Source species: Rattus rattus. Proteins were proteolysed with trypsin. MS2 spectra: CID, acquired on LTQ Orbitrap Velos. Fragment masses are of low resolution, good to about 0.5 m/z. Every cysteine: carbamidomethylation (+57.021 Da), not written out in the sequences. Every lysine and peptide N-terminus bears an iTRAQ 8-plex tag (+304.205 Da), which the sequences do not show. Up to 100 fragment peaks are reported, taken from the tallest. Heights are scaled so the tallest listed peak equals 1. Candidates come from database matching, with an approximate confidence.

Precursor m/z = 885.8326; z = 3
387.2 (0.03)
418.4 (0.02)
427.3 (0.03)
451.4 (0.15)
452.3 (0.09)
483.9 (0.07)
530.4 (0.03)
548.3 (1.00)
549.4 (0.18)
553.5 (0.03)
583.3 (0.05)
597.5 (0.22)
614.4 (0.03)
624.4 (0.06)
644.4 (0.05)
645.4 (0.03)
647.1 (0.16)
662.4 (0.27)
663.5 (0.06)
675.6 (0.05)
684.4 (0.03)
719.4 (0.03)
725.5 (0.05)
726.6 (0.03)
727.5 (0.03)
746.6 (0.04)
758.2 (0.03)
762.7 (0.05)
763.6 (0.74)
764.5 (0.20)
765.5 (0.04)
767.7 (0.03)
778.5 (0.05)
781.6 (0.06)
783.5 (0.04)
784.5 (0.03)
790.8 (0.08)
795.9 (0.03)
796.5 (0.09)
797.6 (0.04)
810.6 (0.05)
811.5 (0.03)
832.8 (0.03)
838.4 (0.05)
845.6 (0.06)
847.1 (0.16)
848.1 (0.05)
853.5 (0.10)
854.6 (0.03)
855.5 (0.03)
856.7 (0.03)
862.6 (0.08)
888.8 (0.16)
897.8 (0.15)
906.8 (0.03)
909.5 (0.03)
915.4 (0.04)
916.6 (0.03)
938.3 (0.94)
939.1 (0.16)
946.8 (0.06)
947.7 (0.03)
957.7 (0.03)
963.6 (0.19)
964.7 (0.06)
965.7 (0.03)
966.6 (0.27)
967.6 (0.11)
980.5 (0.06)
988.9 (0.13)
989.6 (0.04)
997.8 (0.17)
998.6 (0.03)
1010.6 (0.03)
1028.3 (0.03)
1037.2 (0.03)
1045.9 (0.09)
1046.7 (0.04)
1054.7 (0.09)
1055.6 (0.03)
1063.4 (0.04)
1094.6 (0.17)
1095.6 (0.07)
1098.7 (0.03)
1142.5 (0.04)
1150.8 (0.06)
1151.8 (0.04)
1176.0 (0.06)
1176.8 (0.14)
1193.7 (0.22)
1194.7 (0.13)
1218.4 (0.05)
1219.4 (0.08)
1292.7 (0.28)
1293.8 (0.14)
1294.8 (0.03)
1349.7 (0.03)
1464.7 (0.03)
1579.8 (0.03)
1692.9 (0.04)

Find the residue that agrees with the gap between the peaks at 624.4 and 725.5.
Observed difference: 101.1. Matching residue: threonine (T). Residue mass: 101.0.

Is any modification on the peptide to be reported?
No, none.

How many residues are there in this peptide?
Residues: 20.

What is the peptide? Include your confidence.
FTATAGIQVVGDDLTVTNPK
Confidence in the match: almost certain, 99%

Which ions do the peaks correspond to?
548.3 (y2), 938.3 (b16-H2O++), 763.6 (y4), 1292.7 (b10), 662.4 (y3), 966.6 (b7), 597.5 (b9++), 1193.7 (b9), 764.5 (y4 13C), 963.6 (y6), 549.4 (y2 13C), 997.8 (b17++), 1094.6 (b8), 847.1 (b14++), 647.1 (b10++), 897.8 (b15++), 451.4 (y1), 1293.8 (b10 13C), 988.9 (b17-H2O++), 1194.7 (b9 13C), 967.6 (b7 13C), 853.5 (b6), 1054.7 (b18++), 796.5 (b5), 862.6 (y5), 1095.6 (b8 13C), 624.4 (b3), 663.5 (y3 13C), 964.7 (y6 13C), 725.5 (b4), 778.5 (b5-H2O), 644.4 (y3-H2O), 675.6 (b11++), 797.6 (b5 13C), 1692.9 (b14), 530.4 (y2-H2O), 854.6 (b6 13C), 1349.7 (b11), 1464.7 (b12), 1579.8 (b13), 553.5 (b2)

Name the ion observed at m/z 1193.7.
m/z 1193.7 is identified as b9, representing the first 9 residues (FTATAGIQV), charge 1+.

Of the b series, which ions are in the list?
b2, b3, b4, b5, b6, b7, b8, b9, b10, b11, b12, b13, b14, b15, b17 and b18.

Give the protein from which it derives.
Alpha-enolase (Eno1, P04764, Rattus norvegicus), residues 307 to 326; it is shared, with other genes numbering 2.

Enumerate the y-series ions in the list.
y1, y2, y3, y4, y5 and y6.